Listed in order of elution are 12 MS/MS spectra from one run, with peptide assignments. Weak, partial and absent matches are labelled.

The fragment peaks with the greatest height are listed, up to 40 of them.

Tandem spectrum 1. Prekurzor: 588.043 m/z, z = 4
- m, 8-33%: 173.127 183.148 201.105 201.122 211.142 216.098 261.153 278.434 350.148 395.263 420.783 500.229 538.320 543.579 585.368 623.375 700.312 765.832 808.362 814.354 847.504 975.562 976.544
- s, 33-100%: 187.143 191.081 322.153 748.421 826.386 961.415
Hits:
#1 LDVPLLAPMSQSNTHESSHASK, 60%
Explained peaks:
201.12 a2
538.32 b5
700.31 y13^2
765.83 y14^2
814.35 y15^2

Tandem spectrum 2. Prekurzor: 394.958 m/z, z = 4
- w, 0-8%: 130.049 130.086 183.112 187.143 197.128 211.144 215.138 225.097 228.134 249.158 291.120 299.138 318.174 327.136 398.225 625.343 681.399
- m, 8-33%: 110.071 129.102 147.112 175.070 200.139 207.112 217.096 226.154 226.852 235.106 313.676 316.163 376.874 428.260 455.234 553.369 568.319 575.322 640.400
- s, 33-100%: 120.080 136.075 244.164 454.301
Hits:
#1 DSSHELLNILHGNK, 90%
PTMs: none | Bonds covered: 6 of 13 | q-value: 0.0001
Explained peaks:
110.07 Imm-H
129.10 y1-18
130.09 y1-17
147.11 y1
175.07 a2
318.17 y3
398.23 y7^2
455.23 y4
568.32 y5
681.40 y6

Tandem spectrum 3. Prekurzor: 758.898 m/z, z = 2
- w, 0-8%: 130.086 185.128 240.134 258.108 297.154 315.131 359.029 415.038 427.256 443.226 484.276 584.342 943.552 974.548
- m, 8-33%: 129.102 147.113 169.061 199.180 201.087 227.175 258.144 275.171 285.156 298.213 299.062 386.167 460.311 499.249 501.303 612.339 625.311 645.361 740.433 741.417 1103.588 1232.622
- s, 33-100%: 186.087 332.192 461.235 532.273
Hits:
#1 GQVEESENAISLLK, 90%
PTMs: none | Bonds covered: 6 of 13 | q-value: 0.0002
Explained peaks:
129.10 y1-18
130.09 y1-17
147.11 y1
169.06 b2-17
186.09 b2
285.16 b3
315.13 int(ENA)
460.31 y4
974.55 y9
1103.59 y10
1232.62 y11

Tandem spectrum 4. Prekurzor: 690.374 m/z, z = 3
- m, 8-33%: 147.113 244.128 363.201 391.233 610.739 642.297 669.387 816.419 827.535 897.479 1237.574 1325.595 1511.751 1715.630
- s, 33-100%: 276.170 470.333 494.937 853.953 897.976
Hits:
#1 FKSPIDNSESHPFIPLLK, 90%
PTMs: none | Bonds covered: 5 of 17 | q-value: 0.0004
Explained peaks:
147.11 y1
276.17 b2
363.20 b3
470.33 y4
827.54 y7
853.95 y15^2
897.48 y16^2
897.98 y16^2 M+1

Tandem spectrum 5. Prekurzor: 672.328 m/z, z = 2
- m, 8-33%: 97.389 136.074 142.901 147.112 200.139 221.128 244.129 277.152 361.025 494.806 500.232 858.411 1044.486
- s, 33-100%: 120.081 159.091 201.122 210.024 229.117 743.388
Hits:
#1 DLAWDPSISDPK, 90%
PTMs: none | Bonds covered: 5 of 11 | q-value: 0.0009
Explained peaks:
147.11 y1
159.09 Imm-W
201.12 a2
229.12 b2
500.23 int(PSISD)
743.39 y7
858.41 y8
1044.49 y9

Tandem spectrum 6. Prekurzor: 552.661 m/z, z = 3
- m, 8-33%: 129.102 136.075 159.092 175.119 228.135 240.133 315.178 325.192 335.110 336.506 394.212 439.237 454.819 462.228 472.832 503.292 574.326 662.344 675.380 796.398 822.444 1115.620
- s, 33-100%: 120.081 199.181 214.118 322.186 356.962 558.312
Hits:
#1 LIWKPPVFTASQLR, 90%
PTMs: none | Bonds covered: 6 of 13 | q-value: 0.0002
Explained peaks:
120.08 Imm-F
159.09 Imm-W
175.12 y1
199.18 a2
315.18 int(WK)
503.29 y4
558.31 y10^2
574.33 y5
675.38 y6
822.44 y7
1115.62 y10

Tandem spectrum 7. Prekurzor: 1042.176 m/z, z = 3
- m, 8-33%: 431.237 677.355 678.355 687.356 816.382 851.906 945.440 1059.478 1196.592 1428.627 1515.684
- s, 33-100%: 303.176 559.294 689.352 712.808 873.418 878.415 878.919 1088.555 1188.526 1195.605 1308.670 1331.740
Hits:
#1 RPIEQVDDELLSLTAQQENEEQQQQR, 90%
PTMs: none | Bonds covered: 11 of 25 | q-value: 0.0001
Explained peaks:
303.18 y2
431.24 y3
559.29 y4
687.36 y5
689.35 b12-18^2
816.38 y6
945.44 y7
1059.48 y8
1188.53 y9
1195.61 b10
1308.67 b11
1515.68 y12

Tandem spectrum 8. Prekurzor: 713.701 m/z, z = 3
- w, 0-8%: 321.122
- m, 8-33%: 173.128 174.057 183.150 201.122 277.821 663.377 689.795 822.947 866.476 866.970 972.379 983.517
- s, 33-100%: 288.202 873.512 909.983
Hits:
#1 [+42.0106]-MFSSSSRPSKEPLLFDIR, 90%
PTMs: acetylation on the N-terminus | Bonds covered: 7 of 17 | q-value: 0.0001
Explained peaks:
174.06 b1
288.20 y2
321.12 b2
663.38 y5
822.95 y14^2
866.48 y15^2
866.97 y15^2 M+1
873.51 y7
909.98 y16^2
983.52 y17^2

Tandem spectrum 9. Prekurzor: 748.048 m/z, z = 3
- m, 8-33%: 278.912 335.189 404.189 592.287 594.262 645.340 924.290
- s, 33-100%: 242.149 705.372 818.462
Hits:
#1 LQFQQSSIDYDVIIQESTK, 90%
PTMs: none | Bonds covered: 6 of 18 | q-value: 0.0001
Explained peaks:
242.15 b2
335.19 y3
404.19 int(QFQ)
592.29 y5
645.34 b5
705.37 y6
818.46 y7

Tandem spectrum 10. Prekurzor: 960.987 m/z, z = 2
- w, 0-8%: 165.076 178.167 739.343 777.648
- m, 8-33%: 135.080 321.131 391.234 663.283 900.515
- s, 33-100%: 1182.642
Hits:
#1 EYFEGLPGQPSVLSLER, 60%
Explained peaks:
739.34 b6
900.52 y8
1182.64 y11

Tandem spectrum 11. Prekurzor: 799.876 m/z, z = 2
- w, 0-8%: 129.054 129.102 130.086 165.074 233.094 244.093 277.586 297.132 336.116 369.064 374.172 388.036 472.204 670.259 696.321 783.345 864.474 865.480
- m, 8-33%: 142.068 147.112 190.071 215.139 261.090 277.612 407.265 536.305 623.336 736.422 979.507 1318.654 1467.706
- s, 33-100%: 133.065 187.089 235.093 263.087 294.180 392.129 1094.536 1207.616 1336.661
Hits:
#1 MMELDDQLSEIFK, 99%
PTMs: none | Bonds covered: 12 of 12 | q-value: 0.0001
Explained peaks:
129.10 y1-18
130.09 y1-17
147.11 y1
233.09 int(ME-28)
235.09 a2
244.09 int(DQ)
261.09 int(ME)
263.09 b2
294.18 y2
374.17 int(MEL)
392.13 b3
407.27 y3
472.20 int(LDDQ)
536.31 y4
623.34 y5
736.42 y6
864.47 y7
979.51 y8
1094.54 y9
1207.62 y10
1318.65 y11-18
1336.66 y11
1467.71 y12

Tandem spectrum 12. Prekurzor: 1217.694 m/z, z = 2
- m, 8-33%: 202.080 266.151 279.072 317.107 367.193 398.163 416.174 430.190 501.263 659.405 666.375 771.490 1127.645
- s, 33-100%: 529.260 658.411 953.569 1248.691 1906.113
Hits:
#1 VDSNIPPATSLVIENILPSLLTK, 60%
Explained peaks:
202.08 int(SN)
317.11 int(DSN)
367.19 int(PPAT)
398.16 b4-18
416.17 b4
430.19 int(DSNI)
501.26 a5
529.26 b5
658.41 y6
771.49 y7
953.57 y18^2
1127.65 y10
1906.11 y18

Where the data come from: Sample source (organism): Saccharomyces cerevisiae. Recorded for this sample: strain: BY4741; material: cells; genotype: NAT3-protein A tagged; treatment: bait Nat3p (NatB); extract: IgG affinity purification of translating ribosomes (sel-TRAP). Protein cleavage by trypsin. Fragment spectra were generated by HCD and measured on Q Exactive.